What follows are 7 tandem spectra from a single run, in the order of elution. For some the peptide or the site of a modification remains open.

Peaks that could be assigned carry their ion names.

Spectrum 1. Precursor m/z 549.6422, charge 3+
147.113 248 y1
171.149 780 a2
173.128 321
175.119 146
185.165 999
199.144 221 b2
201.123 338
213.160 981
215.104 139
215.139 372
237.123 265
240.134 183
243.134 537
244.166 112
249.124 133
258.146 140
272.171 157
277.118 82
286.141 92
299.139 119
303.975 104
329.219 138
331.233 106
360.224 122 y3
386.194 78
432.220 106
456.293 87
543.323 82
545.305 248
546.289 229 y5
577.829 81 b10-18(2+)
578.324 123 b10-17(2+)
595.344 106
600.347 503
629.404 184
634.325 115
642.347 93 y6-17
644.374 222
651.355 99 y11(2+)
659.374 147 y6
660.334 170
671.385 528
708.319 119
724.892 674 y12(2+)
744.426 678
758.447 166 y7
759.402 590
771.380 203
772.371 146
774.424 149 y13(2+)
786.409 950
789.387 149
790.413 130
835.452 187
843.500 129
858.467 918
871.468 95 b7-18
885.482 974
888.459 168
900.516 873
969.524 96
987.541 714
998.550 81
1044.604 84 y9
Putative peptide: VVFEQTK(cam)VIADNVK, 0.70; other, 0.30

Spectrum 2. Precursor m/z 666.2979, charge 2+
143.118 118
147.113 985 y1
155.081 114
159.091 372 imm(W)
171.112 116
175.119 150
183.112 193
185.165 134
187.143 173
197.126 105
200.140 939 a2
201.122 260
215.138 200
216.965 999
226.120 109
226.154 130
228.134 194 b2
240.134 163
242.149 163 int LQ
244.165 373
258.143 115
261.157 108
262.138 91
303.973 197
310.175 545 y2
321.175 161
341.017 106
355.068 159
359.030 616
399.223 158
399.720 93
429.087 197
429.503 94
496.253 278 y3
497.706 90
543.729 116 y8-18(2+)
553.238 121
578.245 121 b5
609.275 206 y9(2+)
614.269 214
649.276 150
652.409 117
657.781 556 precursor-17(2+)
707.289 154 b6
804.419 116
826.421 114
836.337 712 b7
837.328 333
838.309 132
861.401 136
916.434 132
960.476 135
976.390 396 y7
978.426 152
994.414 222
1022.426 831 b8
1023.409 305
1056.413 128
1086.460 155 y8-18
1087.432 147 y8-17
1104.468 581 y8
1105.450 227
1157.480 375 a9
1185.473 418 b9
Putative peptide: NLQEAEEWYK + a sodium ion in place of a proton (+21.982 Da) (site open), 0.90

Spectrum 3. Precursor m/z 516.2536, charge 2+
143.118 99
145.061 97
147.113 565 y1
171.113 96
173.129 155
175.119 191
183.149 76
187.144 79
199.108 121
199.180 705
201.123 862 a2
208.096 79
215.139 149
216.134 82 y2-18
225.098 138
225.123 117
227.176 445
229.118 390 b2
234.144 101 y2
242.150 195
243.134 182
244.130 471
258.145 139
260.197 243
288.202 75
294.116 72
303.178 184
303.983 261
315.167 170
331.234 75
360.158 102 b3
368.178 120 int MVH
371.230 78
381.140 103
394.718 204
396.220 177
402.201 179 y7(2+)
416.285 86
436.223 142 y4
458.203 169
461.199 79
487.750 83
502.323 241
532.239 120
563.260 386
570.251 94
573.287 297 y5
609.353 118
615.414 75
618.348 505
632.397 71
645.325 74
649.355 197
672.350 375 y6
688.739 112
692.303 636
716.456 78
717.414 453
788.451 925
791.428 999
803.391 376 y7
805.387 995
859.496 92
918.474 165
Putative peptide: DLMVHMASK, 0.99
Modifications: none; Precursor error: -1.3 ppm; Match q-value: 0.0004; Protein: Glyceraldehyde-3-phosphate dehydrogenase (GAPDH, P10096); Termini: one end was not made by the enzyme

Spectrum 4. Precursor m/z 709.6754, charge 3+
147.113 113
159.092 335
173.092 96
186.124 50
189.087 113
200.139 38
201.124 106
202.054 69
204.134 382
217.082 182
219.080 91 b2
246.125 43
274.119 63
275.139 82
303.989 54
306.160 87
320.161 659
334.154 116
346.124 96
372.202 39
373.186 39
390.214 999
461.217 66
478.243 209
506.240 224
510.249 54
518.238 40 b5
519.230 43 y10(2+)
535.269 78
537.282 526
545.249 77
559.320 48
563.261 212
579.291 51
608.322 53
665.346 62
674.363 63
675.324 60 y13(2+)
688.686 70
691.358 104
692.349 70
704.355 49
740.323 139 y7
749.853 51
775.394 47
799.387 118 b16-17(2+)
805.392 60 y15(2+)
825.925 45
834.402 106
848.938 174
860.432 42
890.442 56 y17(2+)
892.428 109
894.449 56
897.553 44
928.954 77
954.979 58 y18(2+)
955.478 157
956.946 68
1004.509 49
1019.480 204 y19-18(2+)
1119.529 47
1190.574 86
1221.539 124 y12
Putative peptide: AM(ox)EGIFIKPSPEAP(ox)GGHDEL, 0.35; other, 0.65

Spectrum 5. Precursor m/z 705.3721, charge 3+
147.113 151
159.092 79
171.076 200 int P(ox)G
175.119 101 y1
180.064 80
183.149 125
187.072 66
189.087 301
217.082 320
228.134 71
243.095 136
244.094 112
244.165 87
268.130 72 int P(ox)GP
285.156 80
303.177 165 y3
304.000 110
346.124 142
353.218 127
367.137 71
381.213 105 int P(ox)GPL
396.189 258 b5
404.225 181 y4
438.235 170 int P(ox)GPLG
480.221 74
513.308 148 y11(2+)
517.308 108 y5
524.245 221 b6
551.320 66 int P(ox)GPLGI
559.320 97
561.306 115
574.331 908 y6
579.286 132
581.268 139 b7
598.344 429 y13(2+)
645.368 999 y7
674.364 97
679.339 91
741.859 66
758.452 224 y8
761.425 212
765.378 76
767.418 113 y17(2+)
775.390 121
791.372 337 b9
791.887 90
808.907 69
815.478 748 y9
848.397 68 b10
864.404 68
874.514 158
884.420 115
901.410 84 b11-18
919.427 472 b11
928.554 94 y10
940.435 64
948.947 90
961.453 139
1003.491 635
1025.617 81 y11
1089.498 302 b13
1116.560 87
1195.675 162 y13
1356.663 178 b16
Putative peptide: GAP(ox)GPQGPP(ox)GAP(ox)GPLGIAGLTGAR, 0.60; other, 0.40

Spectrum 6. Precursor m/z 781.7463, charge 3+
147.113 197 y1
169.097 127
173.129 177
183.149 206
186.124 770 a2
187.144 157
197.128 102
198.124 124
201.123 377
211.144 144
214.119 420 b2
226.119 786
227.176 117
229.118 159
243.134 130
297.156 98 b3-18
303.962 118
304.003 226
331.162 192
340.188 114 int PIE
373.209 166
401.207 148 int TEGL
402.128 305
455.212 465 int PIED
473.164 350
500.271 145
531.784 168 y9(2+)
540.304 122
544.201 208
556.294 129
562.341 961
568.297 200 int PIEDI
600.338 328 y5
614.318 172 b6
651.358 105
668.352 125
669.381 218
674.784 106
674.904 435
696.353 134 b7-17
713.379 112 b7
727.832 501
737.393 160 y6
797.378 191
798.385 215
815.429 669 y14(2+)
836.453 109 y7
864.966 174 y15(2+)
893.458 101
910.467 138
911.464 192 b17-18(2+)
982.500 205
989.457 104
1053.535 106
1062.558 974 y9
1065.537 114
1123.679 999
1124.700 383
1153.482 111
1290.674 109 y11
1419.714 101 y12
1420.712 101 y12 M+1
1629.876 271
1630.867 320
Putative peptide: NVTEGLVPIEDIPEVHPDLQK at M+1, 0.99
Modifications: none; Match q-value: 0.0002; Protein: ATP-dependent RNA helicase (DDX51, A0A3Q1MS44)

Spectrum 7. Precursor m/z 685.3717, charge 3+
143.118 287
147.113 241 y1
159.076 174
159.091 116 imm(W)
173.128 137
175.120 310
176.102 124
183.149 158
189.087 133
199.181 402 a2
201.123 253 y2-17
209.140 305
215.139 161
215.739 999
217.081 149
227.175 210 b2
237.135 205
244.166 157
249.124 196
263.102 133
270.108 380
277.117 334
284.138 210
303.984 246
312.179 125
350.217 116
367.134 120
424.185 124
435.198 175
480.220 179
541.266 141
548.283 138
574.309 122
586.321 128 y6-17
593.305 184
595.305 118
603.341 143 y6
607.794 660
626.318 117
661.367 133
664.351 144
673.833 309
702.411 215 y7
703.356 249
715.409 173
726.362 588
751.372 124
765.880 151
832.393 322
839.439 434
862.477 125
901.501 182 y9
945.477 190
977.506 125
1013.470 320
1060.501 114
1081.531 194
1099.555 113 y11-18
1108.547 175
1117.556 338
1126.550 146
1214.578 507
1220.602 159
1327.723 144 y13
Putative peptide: LLSEPWPLSEAQVQASVAK at M+1, 0.85; other, 0.15
Modifications: none; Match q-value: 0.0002; Protein: Treacle ribosome biosis factor 1 (TCOF1, E1BHU1)

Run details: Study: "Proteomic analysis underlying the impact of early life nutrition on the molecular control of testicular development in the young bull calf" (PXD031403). In terms of species, the sample is from Bos taurus. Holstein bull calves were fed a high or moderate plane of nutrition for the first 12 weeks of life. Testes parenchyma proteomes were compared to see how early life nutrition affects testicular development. enzyme=trypsin. These are HCD spectra acquired on Q Exactive.